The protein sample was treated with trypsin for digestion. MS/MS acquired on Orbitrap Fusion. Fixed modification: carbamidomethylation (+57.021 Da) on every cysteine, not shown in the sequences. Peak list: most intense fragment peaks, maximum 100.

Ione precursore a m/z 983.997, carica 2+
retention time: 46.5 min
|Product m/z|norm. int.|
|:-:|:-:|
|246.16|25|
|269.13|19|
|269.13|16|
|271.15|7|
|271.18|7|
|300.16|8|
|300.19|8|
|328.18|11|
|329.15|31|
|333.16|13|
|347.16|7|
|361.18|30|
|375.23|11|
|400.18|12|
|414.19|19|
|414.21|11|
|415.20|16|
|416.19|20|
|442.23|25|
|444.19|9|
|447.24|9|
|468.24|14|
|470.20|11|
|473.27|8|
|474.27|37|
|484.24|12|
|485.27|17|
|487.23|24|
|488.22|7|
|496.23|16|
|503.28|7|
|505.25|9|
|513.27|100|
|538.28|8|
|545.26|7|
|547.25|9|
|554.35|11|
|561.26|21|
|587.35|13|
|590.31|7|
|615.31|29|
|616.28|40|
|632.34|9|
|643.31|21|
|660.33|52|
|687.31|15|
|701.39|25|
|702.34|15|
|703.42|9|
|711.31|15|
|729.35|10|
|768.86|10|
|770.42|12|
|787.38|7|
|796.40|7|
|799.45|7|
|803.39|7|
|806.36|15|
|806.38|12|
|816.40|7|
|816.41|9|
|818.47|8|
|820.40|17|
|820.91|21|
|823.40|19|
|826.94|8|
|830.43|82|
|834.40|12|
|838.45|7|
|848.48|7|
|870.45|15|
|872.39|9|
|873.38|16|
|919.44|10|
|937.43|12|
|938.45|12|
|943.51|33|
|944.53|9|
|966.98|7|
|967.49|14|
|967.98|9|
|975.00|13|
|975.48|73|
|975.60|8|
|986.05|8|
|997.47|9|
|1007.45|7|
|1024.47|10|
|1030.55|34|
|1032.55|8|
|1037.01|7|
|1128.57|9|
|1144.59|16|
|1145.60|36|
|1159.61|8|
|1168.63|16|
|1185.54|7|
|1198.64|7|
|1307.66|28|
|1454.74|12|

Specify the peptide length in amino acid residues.
The peptide has 17 residues.

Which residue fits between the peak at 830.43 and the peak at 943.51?
The residue mass of leucine or isoleucine (L/I) is 113.08, which matches the gap of 113.08.

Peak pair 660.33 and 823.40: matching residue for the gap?
The gap is 163.07, which matches tyrosine (Y), residue mass 163.06.

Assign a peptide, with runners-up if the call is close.
LDVNAFYNSIENLIDAR
Match probability: 0.99

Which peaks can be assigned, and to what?
246.16 y2 | 300.19 a3 | 328.18 b3 | 329.15 internal DVN | 361.18 y3 | 400.18 internal DVNA | 442.23 b4 | 474.27 y4 | 485.27 a5 | 496.23 b5-17 | 513.27 b5 | 587.35 y5 | 632.34 a6 | 643.31 b6-17 | 660.33 b6 | 701.39 y6 | 806.38 b7-17 | 820.40 y14^2 | 820.91 y14^2 M+1 | 823.40 b7 | 830.43 y7 | 919.44 b8-18 | 937.43 b8 | 943.51 y8 | 975.00 prec-18^2 | 975.48 prec-17^2 | 1007.45 b9-17 | 1024.47 b9 | 1030.55 y9 | 1144.59 y10 | 1307.66 y11 | 1454.74 y12

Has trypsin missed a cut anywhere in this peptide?
No missed sites.

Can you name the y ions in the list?
y2, y3, y4, y5, y6, y7, y8, y9, y10, y11, y12 and y14.

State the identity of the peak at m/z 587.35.
mz=587.35; ion=y5; description=the last 5 residues (LIDAR), charge 1+